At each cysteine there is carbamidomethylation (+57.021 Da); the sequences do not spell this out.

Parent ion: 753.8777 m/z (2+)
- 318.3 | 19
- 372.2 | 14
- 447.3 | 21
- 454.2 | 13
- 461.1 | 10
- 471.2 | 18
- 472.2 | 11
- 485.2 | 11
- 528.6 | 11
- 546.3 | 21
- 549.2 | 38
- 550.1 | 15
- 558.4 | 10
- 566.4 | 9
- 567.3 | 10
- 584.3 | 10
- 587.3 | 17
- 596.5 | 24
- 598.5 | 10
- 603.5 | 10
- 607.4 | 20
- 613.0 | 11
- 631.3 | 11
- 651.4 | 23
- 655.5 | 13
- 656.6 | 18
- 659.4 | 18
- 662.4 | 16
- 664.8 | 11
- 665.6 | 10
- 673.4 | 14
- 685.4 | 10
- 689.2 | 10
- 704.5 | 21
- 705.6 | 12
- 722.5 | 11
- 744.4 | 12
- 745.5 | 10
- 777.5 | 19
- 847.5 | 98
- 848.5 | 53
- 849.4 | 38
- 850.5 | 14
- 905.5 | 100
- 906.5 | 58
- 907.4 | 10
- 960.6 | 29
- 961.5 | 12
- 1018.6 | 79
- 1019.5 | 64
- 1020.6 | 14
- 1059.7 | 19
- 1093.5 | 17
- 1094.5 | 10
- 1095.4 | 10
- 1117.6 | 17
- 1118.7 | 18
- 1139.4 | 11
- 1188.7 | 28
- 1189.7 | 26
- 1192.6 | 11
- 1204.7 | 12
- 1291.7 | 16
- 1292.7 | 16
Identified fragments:
ion	m/z
b4-H2O	372.2
b5-H2O	471.2
y5	549.2
y5 iso1	550.1
b6-H2O	584.3
b7	659.4
y6	662.4
y7	777.5
y8	848.5
y9	905.5
y9 iso1	906.5
y10	1018.6
y10 iso1	1019.5
y11	1117.6
y12	1204.7
y13	1291.7
y13 iso1	1292.7
Ranked matches: {"TNSSVLGADLPSSMK": "firm, 99%"}
Modifications: none
Theoretical neutral mass: 1505.7396 Da
Error: +0.9 ppm
Matched intensity: 42%
Bonds covered: 9 of 14
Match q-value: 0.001
Protein match: Treacle protein (TCOF1, Q13428)
Position in protein: 108-122
Species: Homo sapiens
Precursor neutral mass: 1505.741 Da
Peptide ends: one end was not made by the enzyme
Order not shown by the fragments: T1-N2, P11-K15

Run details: The sample analysed here came from Homo sapiens. Conditions of this sample: strain: HEK293 Flp-In T-REx; material: centrosome-nucleus complexes; extract: streptavidin pull-down (BioID). Digestion: trypsin. Spectra were recorded on Orbitrap Fusion using CID fragmentation. Fragment tolerance: 0.5 m/z.